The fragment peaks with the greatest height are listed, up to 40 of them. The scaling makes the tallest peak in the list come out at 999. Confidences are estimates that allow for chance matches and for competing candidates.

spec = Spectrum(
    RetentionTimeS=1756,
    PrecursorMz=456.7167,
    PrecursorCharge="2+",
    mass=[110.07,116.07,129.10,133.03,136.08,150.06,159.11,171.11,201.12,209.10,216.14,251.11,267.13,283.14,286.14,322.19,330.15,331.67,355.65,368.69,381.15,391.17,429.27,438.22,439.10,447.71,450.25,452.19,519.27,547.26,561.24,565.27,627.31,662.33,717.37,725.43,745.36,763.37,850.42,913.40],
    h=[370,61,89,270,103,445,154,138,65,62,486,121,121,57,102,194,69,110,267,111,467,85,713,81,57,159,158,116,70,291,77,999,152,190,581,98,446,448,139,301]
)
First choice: LAHGADPTM, 98%
Mods: none; Precursor mass error: +1.9 ppm; Share of listed intensity explained: 55%; Bond coverage: 5 of 8; Protein's organism: Homo sapiens; Precursor neutral mass: 911.419 Da; Residues the ladder does not order: L1-H3, G4-A5
Assigned peaks: immonium H (110.07); y1+ (150.06); int AH (209.10); y2+ (251.11); b6++ (283.14); b3+ (322.19); y3-H2O+ (330.15); b7++ (331.67); y7-H2O++ (355.65); int HGAD (381.15); y8-H2O++ (391.17); p-H2O++ (447.71); b5+ (450.25); b6-H2O+ (547.26); b6+ (565.27); b7+ (662.33); b8-H2O+ (745.36); b8+ (763.37)

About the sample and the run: The sample analysed here came from Homo sapiens. Conditions of this sample: material: primary tumor tissue (rectum); clinical group: rectum adenocarcinoma; extract: HLA class I peptides (W6/32 immunoprecipitation). These are peptides measured without any protease digest. Acquisition instrument: Orbitrap Ascend.